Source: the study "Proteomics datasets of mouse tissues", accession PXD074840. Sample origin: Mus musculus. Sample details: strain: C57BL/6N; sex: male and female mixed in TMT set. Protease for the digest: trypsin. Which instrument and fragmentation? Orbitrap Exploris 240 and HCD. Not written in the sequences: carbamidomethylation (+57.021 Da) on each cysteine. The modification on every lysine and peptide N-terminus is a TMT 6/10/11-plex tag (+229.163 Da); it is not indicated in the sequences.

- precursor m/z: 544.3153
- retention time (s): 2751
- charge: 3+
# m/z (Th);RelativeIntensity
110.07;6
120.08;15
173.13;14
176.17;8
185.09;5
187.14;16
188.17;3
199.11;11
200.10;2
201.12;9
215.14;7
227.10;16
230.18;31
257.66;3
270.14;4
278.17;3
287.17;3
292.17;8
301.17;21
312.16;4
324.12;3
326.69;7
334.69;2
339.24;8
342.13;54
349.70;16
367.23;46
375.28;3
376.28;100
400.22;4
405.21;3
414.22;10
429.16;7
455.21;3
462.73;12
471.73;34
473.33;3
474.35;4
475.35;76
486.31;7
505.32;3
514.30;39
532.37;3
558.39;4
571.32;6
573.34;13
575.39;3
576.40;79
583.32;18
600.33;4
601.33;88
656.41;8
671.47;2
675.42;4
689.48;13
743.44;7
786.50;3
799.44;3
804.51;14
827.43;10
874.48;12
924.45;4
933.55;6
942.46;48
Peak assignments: 376.28 y1 | 475.35 y2 | 576.40 y3 | 689.48 y4 | 804.51 y5 | 933.55 y6 | 367.23 b1 | 514.30 b2 | 257.66 b2^2 | 601.33 b3 | 301.17 b3^2 | 349.70 b4^2 | 827.43 b5 | 414.22 b5^2 | 942.46 b6 | 471.73 b6^2 | 558.39 y3-18 | 671.47 y4-18 | 786.50 y5-18 | 583.32 b3-18 | 292.17 b3-18^2 | 405.21 b5-18^2 | 924.45 b6-18 | 462.73 b6-18^2 | 339.24 a1 | 486.31 a2 | 573.34 a3 | 799.44 a5 | 173.13 internal TV-28 | 185.09 internal SP | 199.11 internal PE-28 | 201.12 internal TV | 227.10 internal PE | 110.07 imm(H) | 120.08 imm(F)
Rank 1: HFSPEDLTVK, strong
Modified residues: only the fixed ones
Molecular formula: C69[13C]8H121N15[15N]2O21
Monoisotopic mass: 1629.9132 Da
Matched intensity: 78%
Bond coverage: 9 of 9
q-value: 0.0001
Protein: Alpha-crystallin A chain (Cryaa, P24622)
Order taken from the database: none